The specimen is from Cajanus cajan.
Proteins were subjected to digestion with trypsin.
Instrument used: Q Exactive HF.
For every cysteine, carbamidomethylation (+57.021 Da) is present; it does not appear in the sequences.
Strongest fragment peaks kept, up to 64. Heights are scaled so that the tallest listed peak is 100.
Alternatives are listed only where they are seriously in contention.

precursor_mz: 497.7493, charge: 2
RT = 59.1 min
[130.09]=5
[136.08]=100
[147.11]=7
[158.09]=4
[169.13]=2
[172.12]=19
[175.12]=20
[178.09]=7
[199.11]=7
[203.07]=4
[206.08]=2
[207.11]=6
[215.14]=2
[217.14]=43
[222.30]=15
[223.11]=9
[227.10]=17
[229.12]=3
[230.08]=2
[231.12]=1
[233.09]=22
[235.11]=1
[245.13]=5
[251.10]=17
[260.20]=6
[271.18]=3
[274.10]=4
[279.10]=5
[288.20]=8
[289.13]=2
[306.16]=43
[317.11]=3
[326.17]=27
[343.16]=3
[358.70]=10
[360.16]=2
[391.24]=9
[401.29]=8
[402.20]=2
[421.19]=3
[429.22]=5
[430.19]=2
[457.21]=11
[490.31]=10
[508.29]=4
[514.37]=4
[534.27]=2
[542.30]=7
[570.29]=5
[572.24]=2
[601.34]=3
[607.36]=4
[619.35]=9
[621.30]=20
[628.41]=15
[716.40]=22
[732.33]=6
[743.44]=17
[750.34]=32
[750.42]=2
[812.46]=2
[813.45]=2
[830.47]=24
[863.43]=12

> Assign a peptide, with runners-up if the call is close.
YDPEVMLK (prob. 99%)

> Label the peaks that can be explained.
136.08 Imm-Y, 326.17 internal PEV, 716.40 y6+, 251.10 a2+, 457.21 internal PEVM, 358.70 y6++, 490.31 y4+, 619.35 y5+, 391.24 y3+, 147.11 y1+, 260.20 y2+, 279.10 b2+, 130.09 y1-NH3+, 570.29 internal PEVML, 601.34 y5-H2O+, 360.16 internal EVM
Apparently also in the isolation window: MLESLDMR, charge 2, m/z 497.74; its peaks: 175.12 y1+, 245.13 b2+, 306.16 y2+, 421.19 y3+, 534.27 y4+, 621.30 y5+, 750.34 y6+, 863.43 y7+